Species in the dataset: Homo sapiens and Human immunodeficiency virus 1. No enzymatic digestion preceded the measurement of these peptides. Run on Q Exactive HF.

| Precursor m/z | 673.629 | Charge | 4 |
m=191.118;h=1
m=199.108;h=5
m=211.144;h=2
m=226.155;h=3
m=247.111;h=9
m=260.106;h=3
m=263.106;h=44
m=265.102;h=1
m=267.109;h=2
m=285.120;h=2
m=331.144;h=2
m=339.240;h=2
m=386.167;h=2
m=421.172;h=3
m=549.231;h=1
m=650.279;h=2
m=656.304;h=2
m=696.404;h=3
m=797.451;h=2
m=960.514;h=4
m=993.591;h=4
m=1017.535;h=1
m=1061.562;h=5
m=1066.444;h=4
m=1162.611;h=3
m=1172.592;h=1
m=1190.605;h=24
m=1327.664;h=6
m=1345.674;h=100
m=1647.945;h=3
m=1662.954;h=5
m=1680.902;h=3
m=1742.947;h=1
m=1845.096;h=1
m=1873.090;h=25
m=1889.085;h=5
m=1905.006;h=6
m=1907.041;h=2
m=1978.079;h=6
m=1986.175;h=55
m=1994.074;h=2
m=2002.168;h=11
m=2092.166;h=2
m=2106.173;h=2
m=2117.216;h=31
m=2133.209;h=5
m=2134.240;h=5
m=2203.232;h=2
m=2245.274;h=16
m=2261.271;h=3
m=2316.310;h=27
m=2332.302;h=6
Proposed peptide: LPKPPKPVSKMRMATPLLMQALPM[+15.9949] (confidence 0.55); alternatively LPKPPKPVSKMRMATPLLM[+15.9949]QALPM (confidence 0.30)
Localization is not certain.
Source protein: HLA class II histocompatibility antigen gamma chain (CD74, P04233) | Neutral mass: 2690.487 Da
Explained peaks, taking the likeliest candidate: 263.106 [y2], 211.144 [b2], 339.240 [b3], 1662.954 [b15], 1873.090 [b17], 1986.175 [b18], 993.591 [b18^2], 2117.216 [b19], 2245.274 [b20], 2316.310 [b21], 199.108 [y2-CH4SO], 1845.096 [a17], 226.155 [int(PK)], 260.106 [int(MQ)], 331.144 [int(MQA)]